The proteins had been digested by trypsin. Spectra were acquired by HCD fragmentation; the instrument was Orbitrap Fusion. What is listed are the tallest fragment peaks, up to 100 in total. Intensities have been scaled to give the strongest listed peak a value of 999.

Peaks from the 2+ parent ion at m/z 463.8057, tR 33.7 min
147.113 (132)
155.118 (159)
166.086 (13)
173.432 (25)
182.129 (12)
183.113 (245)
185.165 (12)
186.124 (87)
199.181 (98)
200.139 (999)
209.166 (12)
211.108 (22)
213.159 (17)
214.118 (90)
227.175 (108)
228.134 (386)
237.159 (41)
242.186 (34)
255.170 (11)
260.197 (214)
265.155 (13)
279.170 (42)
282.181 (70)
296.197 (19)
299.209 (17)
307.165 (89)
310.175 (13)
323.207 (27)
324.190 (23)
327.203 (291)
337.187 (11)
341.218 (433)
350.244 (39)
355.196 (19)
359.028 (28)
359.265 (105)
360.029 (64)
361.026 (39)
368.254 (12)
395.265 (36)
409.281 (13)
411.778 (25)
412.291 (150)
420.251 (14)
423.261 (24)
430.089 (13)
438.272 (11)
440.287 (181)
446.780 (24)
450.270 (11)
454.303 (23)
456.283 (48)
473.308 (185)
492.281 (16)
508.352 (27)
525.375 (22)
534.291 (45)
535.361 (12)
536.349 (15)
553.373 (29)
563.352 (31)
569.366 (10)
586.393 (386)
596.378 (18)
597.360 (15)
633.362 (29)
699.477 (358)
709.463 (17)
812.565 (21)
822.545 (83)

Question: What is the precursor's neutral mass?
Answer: It is 925.597 Da, since (m/z − 1.00728) × 2 gives that value.

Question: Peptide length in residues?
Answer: 8 residues in total.

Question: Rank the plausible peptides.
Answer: NLLLNVLK
P(correct): 99%
Close rivals: -

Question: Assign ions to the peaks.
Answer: 147.11 (y1), 185.17 (internal VL-CO), 186.12 (internal NV-CO), 199.18 (internal LL-CO), 200.14 (a2), 211.11 (b2-NH3), 213.16 (internal VL), 214.12 (internal NV), 227.18 (internal LL), 228.13 (b2), 237.16 (y4++), 242.19 (y2-H2O), 260.20 (y2), 323.21 (b3-H2O), 324.19 (b3-NH3), 327.20 (internal LNV), 341.22 (b3), 350.24 (y6++), 359.27 (y3), 440.29 (internal LLNV), 454.30 (b4), 456.28 (y4-NH3), 473.31 (y4), 569.37 (y5-NH3), 586.39 (y5), 699.48 (y6), 812.57 (y7)

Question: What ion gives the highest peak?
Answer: The peak at m/z 200.139 is the ion a2, which here means the first 2 residues (NL), charge 1+, minus CO.

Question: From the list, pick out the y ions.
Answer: y1, y2, y3, y4, y5, y6 and y7.

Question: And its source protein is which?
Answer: Tagatose-6-phosphate kinase (fruK, Q185E1), residues 166 to 173.